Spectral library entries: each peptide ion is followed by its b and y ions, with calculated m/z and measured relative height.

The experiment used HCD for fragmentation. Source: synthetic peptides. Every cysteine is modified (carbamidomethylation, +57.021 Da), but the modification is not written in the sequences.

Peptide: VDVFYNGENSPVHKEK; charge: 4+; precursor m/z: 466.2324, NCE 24
* 147.113 -> 74 <y1+>
* 215.103 -> 282 <b2+>
* 276.155 -> 31 <y2+>
* 313.507 -> 23 <y8+++>
* 314.171 -> 550 <b3+>
* 369.219 -> 158 <y6++>
* 375.528 -> 36 <y10+++>
* 404.250 -> 35 <y3+>
* 412.735 -> 216 <y7++>
* 413.542 -> 32 <y11+++>
* 461.239 -> 634 <b4+>
* 469.756 -> 888 <y8++>
* 534.278 -> 195 <y9++>
* 541.309 -> 86 <y4+>
* 562.788 -> 999 <y10++>
* 619.810 -> 377 <y11++>
* 624.303 -> 167 <b5+>
* 701.341 -> 163 <y12++>
* 737.430 -> 195 <y6+>
* 774.876 -> 128 <y13++>
* 795.367 -> 31 <b7+>
* 824.462 -> 25 <y7+>

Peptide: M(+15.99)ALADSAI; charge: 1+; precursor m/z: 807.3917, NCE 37
* 132.102 -> 27 <y1+>
* 203.139 -> 39 <y2+>
* 219.080 -> 895 <b2+>
* 290.171 -> 13 <y3+>
* 332.164 -> 999 <b3+>
* 403.201 -> 61 <b4+>
* 518.228 -> 28 <b5+>
* 605.260 -> 7 <b6+>

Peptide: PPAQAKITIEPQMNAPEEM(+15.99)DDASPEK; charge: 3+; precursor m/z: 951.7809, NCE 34
* 147.113 -> 208 <y1+>
* 195.113 -> 55 <b2+>
* 266.150 -> 124 <b3+>
* 276.155 -> 61 <y2+>
* 373.208 -> 845 <y3+>
* 394.208 -> 337 <b4+>
* 460.240 -> 416 <y4+>
* 465.246 -> 349 <b5+>
* 525.303 -> 173 <b10++>
* 531.277 -> 374 <y5+>
* 573.830 -> 168 <b11++>
* 593.341 -> 544 <b6+>
* 632.256 -> 497 <y11++>
* 637.859 -> 262 <b12++>
* 646.304 -> 281 <y6+>
* 667.774 -> 101 <y12++>
* 703.379 -> 107 <b13++>
* 706.425 -> 226 <b7+>
* 760.401 -> 164 <b14++>
* 761.331 -> 175 <y7+>
* 795.919 -> 133 <b15++>
* 807.472 -> 216 <b8+>
* 902.872 -> 78 <y16++>
* 908.367 -> 154 <y8+>
* 920.556 -> 277 <b9+>
* 1037.409 -> 161 <y9+>
* 1049.599 -> 999 <b10+>
* 1166.452 -> 112 <y10+>
* 1263.505 -> 799 <y11+>
* 1274.710 -> 97 <b12+>
* 1334.542 -> 113 <y12+>
* 1448.585 -> 155 <y13+>
* 1579.625 -> 77 <y14+>

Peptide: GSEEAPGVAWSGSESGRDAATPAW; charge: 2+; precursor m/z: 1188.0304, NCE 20
* 205.097 -> 15 <y1+>
* 274.103 -> 11 <b3+>
* 276.134 -> 30 <y2+>
* 373.187 -> 999 <y3+>
* 403.146 -> 37 <b4+>
* 474.183 -> 129 <b5+>
* 474.235 -> 198 <y4+>
* 545.272 -> 20 <y5+>
* 571.236 -> 26 <b6+>
* 616.309 -> 15 <y6+>
* 628.257 -> 24 <b7+>
* 727.326 -> 281 <b8+>
* 731.336 -> 16 <y7+>
* 798.363 -> 201 <b9+>
* 887.437 -> 13 <y8+>
* 944.458 -> 36 <y9+>
* 951.442 -> 823 <y19++>
* 984.442 -> 137 <b10+>
* 986.961 -> 151 <y20++>
* 1001.940 -> 171 <b21++>
* 1031.490 -> 63 <y10+>
* 1050.467 -> 26 <b22++>
* 1051.482 -> 43 <y21++>
* 1071.474 -> 68 <b11+>
* 1085.985 -> 229 <b23++>
* 1116.004 -> 17 <y22++>
* 1128.496 -> 13 <b12+>
* 1159.520 -> 9 <y23++>
* 1160.533 -> 35 <y11+>
* 1215.528 -> 10 <b13+>
* 1247.565 -> 27 <y12+>
* 1304.587 -> 85 <y13+>
* 1344.570 -> 21 <b14+>
* 1391.619 -> 132 <y14+>
* 1431.602 -> 12 <b15+>
* 1577.698 -> 120 <y15+>
* 1644.725 -> 14 <b17+>
* 1648.735 -> 165 <y16+>
* 1747.803 -> 11 <y17+>
* 1759.752 -> 15 <b18+>
* 1804.825 -> 8 <y18+>
* 1830.789 -> 20 <b19+>
* 1901.826 -> 201 <b20+>
* 1901.878 -> 201 <y19+>

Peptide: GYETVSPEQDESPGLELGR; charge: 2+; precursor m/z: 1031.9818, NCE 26
* 175.119 -> 25 <y1+>
* 221.092 -> 100 <b2+>
* 232.140 -> 117 <y2+>
* 345.224 -> 149 <y3+>
* 350.135 -> 90 <b3+>
* 451.182 -> 176 <b4+>
* 474.267 -> 165 <y4+>
* 550.251 -> 201 <b5+>
* 637.283 -> 299 <b6+>
* 644.373 -> 17 <y6+>
* 713.844 -> 339 <y13++>
* 734.336 -> 16 <b7+>
* 741.425 -> 551 <y7+>
* 757.360 -> 346 <y14++>
* 806.894 -> 50 <y15++>
* 828.457 -> 208 <y8+>
* 857.418 -> 103 <y16++>
* 863.378 -> 24 <b8+>
* 921.939 -> 45 <y17++>
* 957.500 -> 115 <y9+>
* 991.437 -> 47 <b9+>
* 1072.527 -> 182 <y10+>
* 1200.585 -> 78 <y11+>
* 1235.506 -> 40 <b11+>
* 1322.538 -> 120 <b12+>
* 1329.628 -> 20 <y12+>
* 1426.681 -> 999 <y13+>
* 1513.713 -> 763 <y14+>
* 1612.781 -> 22 <y15+>

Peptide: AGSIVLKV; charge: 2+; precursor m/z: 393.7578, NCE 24
* 118.086 -> 178 <y1+>
* 129.066 -> 215 <b2+>
* 216.098 -> 228 <b3+>
* 246.181 -> 412 <y2+>
* 329.182 -> 90 <b4+>
* 329.729 -> 89 <y6++>
* 335.218 -> 36 <b7++>
* 359.265 -> 342 <y3+>
* 428.250 -> 109 <b5+>
* 458.334 -> 999 <y4+>
* 541.334 -> 55 <b6+>
* 571.418 -> 321 <y5+>
* 658.450 -> 377 <y6+>
* 669.429 -> 36 <b7+>
* 715.471 -> 400 <y7+>

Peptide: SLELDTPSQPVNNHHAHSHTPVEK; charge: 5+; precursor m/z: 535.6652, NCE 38
* 147.113 -> 384 <y1+>
* 201.123 -> 999 <b2+>
* 236.642 -> 34 <y4++>
* 276.155 -> 377 <y2+>
* 330.166 -> 680 <b3+>
* 355.695 -> 41 <y6++>
* 375.224 -> 97 <y3+>
* 399.211 -> 52 <y7++>
* 443.250 -> 106 <b4+>
* 465.229 -> 40 <y12+++>
* 467.741 -> 90 <y8++>
* 472.277 -> 938 <y4+>
* 503.259 -> 68 <y9++>
* 536.266 -> 132 <y14+++>
* 557.269 -> 48 <b15+++>
* 558.277 -> 113 <b5+>
* 568.617 -> 362 <y15+++>
* 571.789 -> 124 <y10++>
* 573.324 -> 210 <y5+>
* 640.314 -> 90 <y17+++>
* 640.318 -> 90 <y11++>
* 659.325 -> 220 <b6+>
* 697.340 -> 70 <y12++>
* 706.347 -> 30 <y19+++>
* 710.383 -> 87 <y6+>
* 754.361 -> 237 <y13++>
* 756.377 -> 42 <b7+>
* 782.384 -> 34 <y21+++>
* 797.415 -> 114 <y7+>
* 803.895 -> 96 <y14++>
* 835.400 -> 48 <b15++>
* 843.402 -> 110 <b23+++>
* 843.409 -> 110 <b8+>
* 852.422 -> 272 <y15++>
* 916.451 -> 46 <y16++>
* 934.474 -> 96 <y8+>
* 959.967 -> 37 <y17++>
* 1005.511 -> 85 <y9+>
* 1142.570 -> 66 <y10+>

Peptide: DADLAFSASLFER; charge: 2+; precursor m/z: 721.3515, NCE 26
* 175.119 -> 34 <y1+>
* 187.071 -> 93 <b2+>
* 302.098 -> 567 <b3+>
* 304.162 -> 30 <y2+>
* 415.182 -> 253 <b4+>
* 451.230 -> 87 <y3+>
* 478.745 -> 8 <y8++>
* 486.219 -> 316 <b5+>
* 564.314 -> 64 <y4+>
* 570.806 -> 5 <y10++>
* 633.288 -> 99 <b6+>
* 651.346 -> 190 <y5+>
* 720.320 -> 27 <b7+>
* 722.383 -> 238 <y6+>
* 809.415 -> 609 <y7+>
* 878.389 -> 10 <b9+>
* 956.484 -> 999 <y8+>
* 1027.521 -> 630 <y9+>
* 1140.605 -> 77 <y10+>
* 1255.632 -> 32 <y11+>